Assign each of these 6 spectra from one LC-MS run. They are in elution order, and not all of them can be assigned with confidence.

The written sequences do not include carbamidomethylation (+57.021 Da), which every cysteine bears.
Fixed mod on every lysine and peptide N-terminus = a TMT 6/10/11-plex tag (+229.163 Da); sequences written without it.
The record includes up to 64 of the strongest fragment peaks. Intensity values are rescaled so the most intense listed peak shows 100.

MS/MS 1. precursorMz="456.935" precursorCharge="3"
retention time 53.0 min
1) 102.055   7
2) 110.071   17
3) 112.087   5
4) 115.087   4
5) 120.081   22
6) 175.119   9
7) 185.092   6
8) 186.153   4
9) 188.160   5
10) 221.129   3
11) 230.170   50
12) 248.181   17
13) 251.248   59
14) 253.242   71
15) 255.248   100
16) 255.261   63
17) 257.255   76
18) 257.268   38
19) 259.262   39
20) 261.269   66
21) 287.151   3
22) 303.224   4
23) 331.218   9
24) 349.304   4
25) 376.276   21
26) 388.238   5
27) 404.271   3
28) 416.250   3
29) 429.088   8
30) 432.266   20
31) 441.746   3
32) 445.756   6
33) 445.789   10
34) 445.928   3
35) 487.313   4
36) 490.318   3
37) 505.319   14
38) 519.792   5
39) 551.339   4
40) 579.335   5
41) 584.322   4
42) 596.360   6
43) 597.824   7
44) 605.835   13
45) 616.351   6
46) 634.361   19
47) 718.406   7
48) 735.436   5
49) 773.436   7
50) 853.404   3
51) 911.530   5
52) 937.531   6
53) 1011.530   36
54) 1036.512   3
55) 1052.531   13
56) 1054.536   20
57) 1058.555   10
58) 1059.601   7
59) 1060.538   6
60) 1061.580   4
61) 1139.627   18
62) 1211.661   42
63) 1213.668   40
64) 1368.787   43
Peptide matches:
  TTFREEK, highly likely
Formula: C55[13C]8H103N13[15N]2O18 | Matched intensity: 23% | Source protein: glycogenin glucosyltransferase (A0A3Q2D9U7) | Location: 345-351
Labelled peaks:
- immonium E, 102.06
- immonium R-17, 112.09
- immonium F, 120.08
- tag ion, 230.17
- a1, 303.22
- b1, 331.22
- y1, 376.28
- a2, 404.27
- b2, 432.27
- y2-18, 487.31
- y2, 505.32
- y6^2+, 519.79
- a3, 551.34
- b3, 579.34
- y3-18, 616.35
- y3, 634.36
- b4-17, 718.41
- b4, 735.44
- y4-17, 773.44
- y5, 937.53
- precursor, 1368.79

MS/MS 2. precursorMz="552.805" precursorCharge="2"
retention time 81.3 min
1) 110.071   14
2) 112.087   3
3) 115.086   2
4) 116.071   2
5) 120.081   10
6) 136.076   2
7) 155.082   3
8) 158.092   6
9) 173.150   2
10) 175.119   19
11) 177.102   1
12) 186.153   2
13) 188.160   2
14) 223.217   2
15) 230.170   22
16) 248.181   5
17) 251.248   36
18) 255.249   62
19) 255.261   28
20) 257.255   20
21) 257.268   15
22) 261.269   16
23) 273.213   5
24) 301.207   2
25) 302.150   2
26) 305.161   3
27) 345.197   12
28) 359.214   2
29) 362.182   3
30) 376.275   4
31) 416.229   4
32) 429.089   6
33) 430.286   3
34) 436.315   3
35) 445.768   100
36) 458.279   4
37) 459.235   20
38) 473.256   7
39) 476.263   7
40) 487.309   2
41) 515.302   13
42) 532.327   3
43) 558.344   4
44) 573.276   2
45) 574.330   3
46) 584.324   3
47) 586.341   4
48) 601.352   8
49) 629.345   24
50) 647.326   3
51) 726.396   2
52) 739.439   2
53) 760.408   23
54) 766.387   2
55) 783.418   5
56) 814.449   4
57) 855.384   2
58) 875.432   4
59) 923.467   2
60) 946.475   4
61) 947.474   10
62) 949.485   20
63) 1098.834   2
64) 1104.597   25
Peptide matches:
  DLGNPGFR, highly likely
Formula: C46[13C]4H78N13[15N]O14 | Matched intensity: 35%
Labelled peaks:
- immonium R-17, 112.09
- immonium F, 120.08
- y1-17, 158.09
- y1, 175.12
- tag ion, 230.17
- int PGF, 302.15
- y2-17, 305.16
- b1, 345.20
- y3-17, 362.18
- a2, 430.29
- b2, 458.28
- y4-17, 459.24
- y4, 476.26
- a3, 487.31
- b3, 515.30
- y5-17, 573.28
- a4, 601.35
- b4, 629.35
- y6, 647.33
- b5, 726.40
- y7, 760.41
- b6-17, 766.39
- b6, 783.42
- precursor, 1104.60

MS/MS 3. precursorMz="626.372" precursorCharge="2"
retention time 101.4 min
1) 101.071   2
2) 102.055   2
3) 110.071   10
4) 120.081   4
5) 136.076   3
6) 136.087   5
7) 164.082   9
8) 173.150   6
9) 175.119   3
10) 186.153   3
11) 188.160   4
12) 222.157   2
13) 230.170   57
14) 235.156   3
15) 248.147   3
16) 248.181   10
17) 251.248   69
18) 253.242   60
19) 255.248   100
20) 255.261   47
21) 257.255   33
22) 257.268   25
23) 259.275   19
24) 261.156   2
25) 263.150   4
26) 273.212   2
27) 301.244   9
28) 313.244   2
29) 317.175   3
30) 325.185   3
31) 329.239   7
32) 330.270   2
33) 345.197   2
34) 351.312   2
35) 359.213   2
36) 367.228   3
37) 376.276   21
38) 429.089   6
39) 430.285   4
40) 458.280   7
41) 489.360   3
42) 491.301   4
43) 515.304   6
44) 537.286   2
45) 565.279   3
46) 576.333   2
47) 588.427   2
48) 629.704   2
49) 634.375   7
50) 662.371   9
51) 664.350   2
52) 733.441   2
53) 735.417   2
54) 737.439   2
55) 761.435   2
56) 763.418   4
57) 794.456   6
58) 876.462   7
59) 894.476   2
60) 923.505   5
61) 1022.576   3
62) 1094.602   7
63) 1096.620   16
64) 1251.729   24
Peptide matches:
  VEGFVDK, more likely than not
Labelled peaks:
- immonium E, 102.06
- immonium F, 120.08
- tag ion, 230.17
- a1, 301.24
- b1, 329.24
- y1, 376.28
- a2, 430.29
- b2, 458.28
- y2, 491.30
- b3, 515.30
- a4, 634.38
- b4, 662.37
- a5, 733.44
- y4, 737.44
- b5, 761.44
- y5, 794.46
- b6, 876.46
- y6, 923.51
- precursor, 1251.73

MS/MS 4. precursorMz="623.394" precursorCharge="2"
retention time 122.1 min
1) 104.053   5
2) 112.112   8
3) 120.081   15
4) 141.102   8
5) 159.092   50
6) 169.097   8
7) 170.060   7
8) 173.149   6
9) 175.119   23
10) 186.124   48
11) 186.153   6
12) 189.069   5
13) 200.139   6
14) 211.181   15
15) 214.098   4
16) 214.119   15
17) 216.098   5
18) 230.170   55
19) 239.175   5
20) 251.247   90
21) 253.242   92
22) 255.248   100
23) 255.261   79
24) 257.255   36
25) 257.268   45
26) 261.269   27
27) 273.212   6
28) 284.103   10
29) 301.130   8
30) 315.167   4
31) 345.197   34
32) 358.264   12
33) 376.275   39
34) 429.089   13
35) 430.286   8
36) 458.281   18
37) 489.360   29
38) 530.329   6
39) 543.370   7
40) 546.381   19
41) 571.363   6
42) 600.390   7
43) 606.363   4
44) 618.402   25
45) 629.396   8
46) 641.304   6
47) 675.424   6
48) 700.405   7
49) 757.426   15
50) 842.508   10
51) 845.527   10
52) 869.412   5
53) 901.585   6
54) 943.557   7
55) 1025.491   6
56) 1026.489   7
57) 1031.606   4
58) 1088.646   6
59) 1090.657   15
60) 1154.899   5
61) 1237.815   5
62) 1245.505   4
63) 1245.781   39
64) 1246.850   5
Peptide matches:
  DLLEGIK, highly likely
Formula: C51[13C]8H102N10[15N]2O16 | Matched intensity: 25% | Source protein: Lactamase, beta (A0A3Q2D5U5) | Location: 100-106
Labelled peaks:
- tag ion, 230.17
- b1, 345.20
- y1-18, 358.26
- y1, 376.28
- a2, 430.29
- b2, 458.28
- y2, 489.36
- a3, 543.37
- y3, 546.38
- b3, 571.36
- y4, 675.42
- b4, 700.41
- b5, 757.43
- y6, 901.59
- precursor, 1245.78

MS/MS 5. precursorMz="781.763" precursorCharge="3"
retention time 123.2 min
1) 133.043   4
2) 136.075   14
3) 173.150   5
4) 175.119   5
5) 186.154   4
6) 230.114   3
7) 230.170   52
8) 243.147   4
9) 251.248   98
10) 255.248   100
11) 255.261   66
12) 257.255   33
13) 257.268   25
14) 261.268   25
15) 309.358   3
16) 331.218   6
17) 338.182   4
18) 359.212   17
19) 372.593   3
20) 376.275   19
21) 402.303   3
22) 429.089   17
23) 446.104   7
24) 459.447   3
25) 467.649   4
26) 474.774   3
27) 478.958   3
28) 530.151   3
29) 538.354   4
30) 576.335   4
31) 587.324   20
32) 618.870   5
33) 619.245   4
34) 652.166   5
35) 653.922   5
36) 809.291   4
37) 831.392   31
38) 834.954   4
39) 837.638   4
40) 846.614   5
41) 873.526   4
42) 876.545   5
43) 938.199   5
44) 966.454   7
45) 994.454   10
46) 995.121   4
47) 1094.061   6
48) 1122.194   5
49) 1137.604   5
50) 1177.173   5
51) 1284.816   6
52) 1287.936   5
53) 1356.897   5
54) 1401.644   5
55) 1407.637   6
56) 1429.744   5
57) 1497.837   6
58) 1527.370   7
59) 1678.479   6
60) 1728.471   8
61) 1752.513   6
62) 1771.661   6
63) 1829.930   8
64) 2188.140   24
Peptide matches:
  ELDEDYLCTELKK, highly likely
Formula: C95[13C]12H174N19[15N]3O33S | Matched intensity: 24% | Source protein: Coactosin-like protein (A0A3Q2E1B5) | Location: 119-131
Labelled peaks:
- immonium C(cam), 133.04
- immonium Y, 136.08
- tag ion, 230.17
- a1, 331.22
- b1, 359.21
- y1, 376.28
- b3, 587.32
- y6^2+, 618.87
- b5, 831.39
- y3, 846.61
- a6, 966.45
- b6, 994.45

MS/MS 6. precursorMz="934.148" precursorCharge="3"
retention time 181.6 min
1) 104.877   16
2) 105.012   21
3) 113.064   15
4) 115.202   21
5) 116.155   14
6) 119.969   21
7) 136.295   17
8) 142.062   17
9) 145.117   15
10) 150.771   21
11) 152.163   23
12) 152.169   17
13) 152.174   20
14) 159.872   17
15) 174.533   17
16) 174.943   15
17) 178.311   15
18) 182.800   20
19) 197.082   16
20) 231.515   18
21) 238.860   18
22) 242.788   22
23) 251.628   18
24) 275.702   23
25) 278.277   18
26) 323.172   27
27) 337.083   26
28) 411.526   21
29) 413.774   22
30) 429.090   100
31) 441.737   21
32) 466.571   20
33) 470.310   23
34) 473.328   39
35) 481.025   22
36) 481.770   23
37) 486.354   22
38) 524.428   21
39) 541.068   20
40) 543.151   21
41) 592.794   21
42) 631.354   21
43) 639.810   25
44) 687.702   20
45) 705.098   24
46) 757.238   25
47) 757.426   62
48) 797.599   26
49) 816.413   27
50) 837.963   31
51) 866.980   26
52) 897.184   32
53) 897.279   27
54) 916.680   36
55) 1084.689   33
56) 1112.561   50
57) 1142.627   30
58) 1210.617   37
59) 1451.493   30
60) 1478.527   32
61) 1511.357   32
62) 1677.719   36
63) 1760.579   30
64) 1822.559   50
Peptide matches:
  GLELDPEELPPQMSFNDWPK, about even
Labelled peaks:
- y2, 473.33
- b5, 757.43
- b8, 1112.56

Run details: The biological material was derived from Cyprinodon variegatus. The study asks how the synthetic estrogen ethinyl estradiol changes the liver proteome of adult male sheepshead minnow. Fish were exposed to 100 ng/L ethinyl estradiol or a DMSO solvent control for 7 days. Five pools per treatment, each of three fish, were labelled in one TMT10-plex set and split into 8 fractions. Conditions of this sample: run type: fraction series; material: liver; sex: male; TMT mix: 5 ethinyl estradiol 100 ng/L pools and 5 solvent control (DMSO) pools; time: 7 days exposure. Digestion was done with trypsin. Which instrument? LTQ Orbitrap Elite.